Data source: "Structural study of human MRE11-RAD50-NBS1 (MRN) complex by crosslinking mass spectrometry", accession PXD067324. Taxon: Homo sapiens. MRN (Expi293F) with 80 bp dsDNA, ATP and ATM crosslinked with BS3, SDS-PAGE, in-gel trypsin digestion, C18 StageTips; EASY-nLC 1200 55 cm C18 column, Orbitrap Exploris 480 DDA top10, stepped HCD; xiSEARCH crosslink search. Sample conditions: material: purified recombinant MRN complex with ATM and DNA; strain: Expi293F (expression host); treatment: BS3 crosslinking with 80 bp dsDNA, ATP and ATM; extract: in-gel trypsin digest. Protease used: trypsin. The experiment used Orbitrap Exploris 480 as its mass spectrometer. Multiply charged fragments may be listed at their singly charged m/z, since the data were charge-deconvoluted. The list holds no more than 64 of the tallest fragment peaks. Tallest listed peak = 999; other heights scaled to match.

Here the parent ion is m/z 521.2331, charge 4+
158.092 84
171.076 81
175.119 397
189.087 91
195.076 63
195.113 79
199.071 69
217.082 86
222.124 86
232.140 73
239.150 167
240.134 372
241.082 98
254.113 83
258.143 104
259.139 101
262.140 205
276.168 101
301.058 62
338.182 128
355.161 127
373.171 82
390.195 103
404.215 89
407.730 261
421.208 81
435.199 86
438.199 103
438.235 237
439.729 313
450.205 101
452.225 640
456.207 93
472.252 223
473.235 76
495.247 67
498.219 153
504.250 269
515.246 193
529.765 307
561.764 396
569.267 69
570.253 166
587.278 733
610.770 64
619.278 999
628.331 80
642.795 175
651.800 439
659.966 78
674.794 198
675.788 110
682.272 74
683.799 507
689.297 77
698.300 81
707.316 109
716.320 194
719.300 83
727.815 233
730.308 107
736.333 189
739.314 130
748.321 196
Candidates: {"QKN[Deamidated]TNEEDDEVREAM[Oxidation]TR": "80%", "Q[Deamidated]KNTNEEDDEVREAM[Oxidation]TR": "15%", "QKNTN[Deamidated]EEDDEVREAM[Oxidation]TR": "5%"}
The site of the modification is ambiguous.
Protein match: Double-strand break repair protein MRE11 (MRE11, P49959)
Protein's organism: Homo sapiens
Assignments, taking the likeliest candidate: 158.092 -> y1-NH3+; 175.119 -> y1+; 189.087 -> internal N[Deamidated]T-CO; 199.071 -> internal N[Deamidated]T-H2O; 217.082 -> internal N[Deamidated]T; 239.150 -> b2-H2O+; 240.134 -> b2-NH3+; 259.139 -> y2-NH3+; 276.168 -> y2+; 355.161 -> b3-NH3+; 390.195 -> y6++; 407.730 -> y7-CH4SO++; 439.729 -> y7++; 472.252 -> y8-CH4SO++; 473.235 -> b4+; 495.247 -> y8-H2O++; 504.250 -> y8++; 529.765 -> y9-CH4SO++; 561.764 -> y9++; 569.267 -> b5-H2O+; 570.253 -> b5-NH3+; 587.278 -> b5+; 610.770 -> y10-NH3++; 619.278 -> y10++; 651.800 -> y11-CH4SO++; 674.794 -> y11-H2O++; 683.799 -> y11++; 716.320 -> b6+; 739.314 -> y12-H2O++; 748.321 -> y12++